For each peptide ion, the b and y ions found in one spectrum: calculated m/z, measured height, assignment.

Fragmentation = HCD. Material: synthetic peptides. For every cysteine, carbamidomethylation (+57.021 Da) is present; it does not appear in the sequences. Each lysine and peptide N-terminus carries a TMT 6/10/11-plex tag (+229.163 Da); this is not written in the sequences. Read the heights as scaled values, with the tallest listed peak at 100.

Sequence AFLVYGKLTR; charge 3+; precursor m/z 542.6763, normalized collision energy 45
175.119|60.0 y(1)+
276.167|10.0 y(2)+
301.207|55.0 b(1)+
389.251|7.0 y(3)+
402.269|2.0 y(5)++
448.276|100.0 b(2)+
483.800|5.0 y(6)++
561.360|89.0 b(3)+
589.877|7.0 y(8)++
619.389|13.0 b(7)++
660.428|38.0 b(4)+
663.411|14.0 y(9)++
675.931|2.0 b(8)++
726.455|3.0 b(9)++
746.509|1.0 y(4)+
803.530|13.0 y(5)+
823.492|8.0 b(5)+
880.513|7.0 b(6)+
966.593|28.0 y(6)+
1065.662|21.0 y(7)+
1178.746|11.0 y(8)+
1325.814|3.0 y(9)+

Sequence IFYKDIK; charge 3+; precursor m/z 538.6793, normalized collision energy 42
343.254|88.0 b(1)+
376.276|78.0 y(1)+
481.326|9.0 y(4)++
489.360|100.0 y(2)+
490.323|25.0 b(2)+
505.826|5.0 b(4)++
562.858|13.0 y(5)++
563.339|53.0 b(5)++
604.387|31.0 y(3)+
619.881|4.0 b(6)++
636.392|29.0 y(6)++
653.386|15.0 b(3)+
961.645|2.0 y(4)+
1125.671|4.0 b(5)+
1271.776|2.0 y(6)+

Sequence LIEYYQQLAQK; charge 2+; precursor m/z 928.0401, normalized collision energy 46
343.254|100.0 b(1)+
376.276|26.0 y(1)+
456.338|40.0 b(2)+
504.334|13.0 y(2)+
575.371|15.0 y(3)+
585.381|84.0 b(3)+
688.456|7.0 y(4)+
748.444|32.0 b(4)+
816.514|2.0 y(5)+
911.508|13.0 b(5)+
1039.566|8.0 b(6)+
1167.625|2.0 b(7)+

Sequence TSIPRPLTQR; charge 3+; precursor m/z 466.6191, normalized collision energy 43
175.119|70.0 y(1)+
307.685|9.0 y(5)++
331.218|24.0 b(1)+
392.748|23.0 b(5)++
404.225|20.0 y(3)+
418.250|93.0 b(2)+
434.262|14.0 y(7)++
497.816|13.0 b(7)++
517.309|15.0 y(4)+
531.334|67.0 b(3)+
612.369|12.0 b(9)++
614.362|100.0 y(5)+

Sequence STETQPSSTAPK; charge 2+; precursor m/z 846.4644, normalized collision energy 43
317.202|24.0 b(1)+
376.276|18.0 y(1)+
418.250|13.0 b(2)+
473.328|100.0 y(2)+
544.366|13.0 y(3)+
547.292|37.0 b(3)+
645.413|5.0 y(4)+
648.340|25.0 b(4)+
732.445|4.0 y(5)+
776.399|31.0 b(5)+
819.477|3.0 y(6)+
873.452|2.0 b(6)+
916.530|16.0 y(7)+
960.484|3.0 b(7)+
1047.516|3.0 b(8)+
1148.563|3.0 b(9)+
1219.600|2.0 b(10)+

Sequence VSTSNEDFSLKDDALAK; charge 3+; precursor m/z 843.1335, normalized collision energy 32
329.239|42.8 b(1)+
376.276|28.6 y(1)+
416.271|14.3 b(2)+
447.313|28.6 y(2)+
560.397|14.3 y(3)+
609.877|14.3 y(7)++
631.434|71.4 y(4)+
709.935|14.3 y(9)++
746.461|42.8 y(5)+
783.469|100.0 y(10)++
833.956|28.6 b(11)++
840.982|14.3 y(11)++
861.488|28.6 y(6)+
891.470|42.8 b(12)++
948.983|85.7 b(13)++
962.463|57.1 b(7)+
984.502|14.3 b(14)++
1006.041|14.3 y(14)++
1041.044|14.3 b(15)++
1076.562|14.3 b(16)++
1100.081|57.1 y(16)++

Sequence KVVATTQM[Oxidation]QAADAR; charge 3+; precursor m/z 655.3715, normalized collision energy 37
175.119|12.0 y(1)+
246.156|100.0 y(2)+
294.218|10.0 b(1)++
343.752|19.0 b(2)++
361.183|3.0 y(3)+
393.286|30.0 b(3)++
428.805|21.0 b(4)++
432.220|4.0 y(4)+
479.328|16.0 b(5)++
503.257|7.0 y(5)+
529.852|14.0 b(6)++
587.428|5.0 b(1)+
593.882|21.0 b(7)++
631.316|8.0 y(6)+
667.399|4.0 b(8)++
686.497|4.0 b(2)+
731.429|3.0 b(9)++
778.351|2.0 y(7)+
785.565|5.0 b(3)+
856.602|6.0 b(4)+
859.979|2.0 b(12)++
906.410|1.0 y(8)+
957.650|4.0 b(5)+
1007.457|1.0 y(9)+
1058.697|3.0 b(6)+
1179.542|1.0 y(11)+
1186.756|3.0 b(7)+